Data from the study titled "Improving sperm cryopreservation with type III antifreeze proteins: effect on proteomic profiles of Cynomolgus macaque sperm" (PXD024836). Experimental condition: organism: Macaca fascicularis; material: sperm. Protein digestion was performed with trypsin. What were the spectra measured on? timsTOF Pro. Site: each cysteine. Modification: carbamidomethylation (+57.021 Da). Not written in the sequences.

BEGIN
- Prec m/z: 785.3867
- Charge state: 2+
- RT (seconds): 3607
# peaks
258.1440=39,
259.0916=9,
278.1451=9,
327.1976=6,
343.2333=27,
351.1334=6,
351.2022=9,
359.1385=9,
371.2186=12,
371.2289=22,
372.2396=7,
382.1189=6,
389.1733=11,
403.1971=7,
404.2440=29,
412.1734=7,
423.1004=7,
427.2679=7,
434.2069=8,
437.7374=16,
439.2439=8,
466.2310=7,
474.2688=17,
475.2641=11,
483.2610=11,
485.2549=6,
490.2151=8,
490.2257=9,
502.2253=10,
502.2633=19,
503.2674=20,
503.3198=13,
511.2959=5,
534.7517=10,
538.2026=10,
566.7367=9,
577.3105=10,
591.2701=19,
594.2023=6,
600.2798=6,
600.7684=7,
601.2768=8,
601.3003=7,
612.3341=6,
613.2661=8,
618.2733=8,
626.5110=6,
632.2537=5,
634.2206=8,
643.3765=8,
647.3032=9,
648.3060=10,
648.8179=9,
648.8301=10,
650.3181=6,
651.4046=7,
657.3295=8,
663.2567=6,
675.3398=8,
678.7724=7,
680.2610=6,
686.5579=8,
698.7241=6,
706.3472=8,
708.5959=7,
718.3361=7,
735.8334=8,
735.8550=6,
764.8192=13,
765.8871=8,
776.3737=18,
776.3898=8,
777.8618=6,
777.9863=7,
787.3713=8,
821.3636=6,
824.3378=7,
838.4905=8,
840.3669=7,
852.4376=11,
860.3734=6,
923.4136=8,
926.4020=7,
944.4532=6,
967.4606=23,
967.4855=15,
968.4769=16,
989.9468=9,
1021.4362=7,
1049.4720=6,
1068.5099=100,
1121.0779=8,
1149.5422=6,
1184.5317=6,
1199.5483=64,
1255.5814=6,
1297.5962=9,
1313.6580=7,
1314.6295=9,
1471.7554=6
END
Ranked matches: {"TGVLMTDSDFVSAVK": "99%"}
PTMs: none | Elemental formula: C68H112N16O24S | Precursor mass error: -10.7 ppm | Bonds covered: 8 of 14 | Termini: one end was not made by the enzyme | Order taken from the database: T1-G2, S8-F10, S12-K15
Peaks accounted for:
* 1068.5099 = y10
* 1199.5483 = y11
* 258.1440 = b3
* 404.2440 = y4
* 343.2333 = a4
* 371.2289 = b4
* 502.2633 = b5
* 591.2701 = y11-H2O^2
* 474.2688 = a5
* 967.4855 = y9
* 503.3198 = y5
* 852.4376 = y8
* 648.3060 = y12-NH3^2
* 534.7517 = y10^2
* 706.3472 = y13^2
* 776.3898 = prec-H2O^2
* 787.3713 = b8-H2O
* 718.3361 = b7
* 600.2798 = y11^2
* 1049.4720 = b10-H2O